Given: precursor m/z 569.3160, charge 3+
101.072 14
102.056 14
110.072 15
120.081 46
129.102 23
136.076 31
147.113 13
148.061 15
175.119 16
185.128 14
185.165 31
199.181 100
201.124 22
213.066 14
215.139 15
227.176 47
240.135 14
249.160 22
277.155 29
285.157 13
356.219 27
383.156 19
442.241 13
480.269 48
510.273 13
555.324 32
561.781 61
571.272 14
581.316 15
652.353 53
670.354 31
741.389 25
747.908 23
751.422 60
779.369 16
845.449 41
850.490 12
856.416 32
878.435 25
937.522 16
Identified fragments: {"y1 +R": 175.119, "y4 +PHA": 480.269, "y5 +T": 581.316, "y6 +A": 652.353, "y7 +V": 751.422, "y8 +V": 850.490, "y9 +S": 937.522, "b2 +II": 227.176, "b3 +E": 356.219, "a2": 199.181, "imm. Q": 101.072, "imm. E": 102.056, "imm. H": 110.072}
Suggested sequence: IIEIN(+0.98)GQSVVATPHAR
Confidence: 0.85
Alternative assignments: IIEINGQ(+0.98)SVVATPHAR (0.15)
Positional isomers that this scan does not fully resolve.
Modifications: deamidation on N5
Monoisotopic mass: 1704.9159 Da
Share of listed intensity explained: 40%
Backbone bonds with an ion: 9 of 15
Precursor neutral mass: 1704.926 Da

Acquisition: The sample originates from Homo sapiens. Experimental condition: strain: SH-SY5Y; material: cells; genotype: tetracycline-inducible TrkA expression, induced; treatment: NGF, unstimulated control (SILAC mix); method: Q Exactive, triple SILAC labelling; extract: TrkA interactome pull-down; silac time points: 0, 5, 10 min. The protein sample was treated with trypsin for digestion. Fragmented using HCD.